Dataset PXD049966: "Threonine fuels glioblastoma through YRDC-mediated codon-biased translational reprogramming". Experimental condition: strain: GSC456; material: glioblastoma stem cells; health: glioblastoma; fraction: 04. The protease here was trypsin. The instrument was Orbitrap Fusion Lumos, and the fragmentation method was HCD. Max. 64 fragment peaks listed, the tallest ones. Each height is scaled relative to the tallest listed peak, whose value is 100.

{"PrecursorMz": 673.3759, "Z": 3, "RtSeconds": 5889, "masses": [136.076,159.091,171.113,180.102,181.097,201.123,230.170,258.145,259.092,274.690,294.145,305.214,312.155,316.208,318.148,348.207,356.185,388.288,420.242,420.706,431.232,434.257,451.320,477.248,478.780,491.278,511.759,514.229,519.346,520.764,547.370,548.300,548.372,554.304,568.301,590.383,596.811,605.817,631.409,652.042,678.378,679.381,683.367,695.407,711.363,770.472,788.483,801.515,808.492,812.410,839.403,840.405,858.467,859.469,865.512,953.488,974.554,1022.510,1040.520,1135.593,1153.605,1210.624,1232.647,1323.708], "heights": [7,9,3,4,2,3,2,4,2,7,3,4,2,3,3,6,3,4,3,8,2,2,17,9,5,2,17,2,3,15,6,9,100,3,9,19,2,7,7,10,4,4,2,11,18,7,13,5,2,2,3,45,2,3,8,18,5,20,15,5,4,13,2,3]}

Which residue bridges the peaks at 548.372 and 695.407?
The interval measures 147.035 and matches methionine (M) with oxidation, residue mass 147.035.

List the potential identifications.
1) [TMTpro]-DAGYEISLGLM[Oxidation]PK[TMTpro]	almost certain, 99%

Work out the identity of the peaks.
136.076  Y immonium
171.113  internal LG
201.123  internal IS
258.145  internal SLG
274.690  y2^2
305.214  intact tag
316.208  y3-CH4SO^2
318.148  internal GLM[Oxidation]
348.207  y3^2
420.242  b1
431.232  internal LGLM[Oxidation]
451.320  y1
491.278  b2
548.300  b3
548.372  y2
631.409  y3-CH4SO
652.042  p-CH4SO^3
678.378  y3-NH3
683.367  a4
695.407  y3
711.363  b4
801.515  y5-CH4SO
808.492  y4
812.410  a5
840.405  b5
865.512  y5
953.488  b6
1022.510  b7-H2O
1040.520  b7
1135.593  b8-H2O
1153.605  b8
1210.624  b9
1323.708  b10

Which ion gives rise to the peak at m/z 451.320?
It is y1 at m/z 451.320: the last residue (K), charge 1+.

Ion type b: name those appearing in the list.
b1, b2, b3, b4, b5, b6, b7, b8, b9 and b10.

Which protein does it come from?
Alpha-aminoadipic semialdehyde synthase, mitochondrial (AASS, Q9UDR5), residues 200 to 212.

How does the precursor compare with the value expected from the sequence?
The calculated m/z comes out at 673.3756, for an error of +0.4 ppm.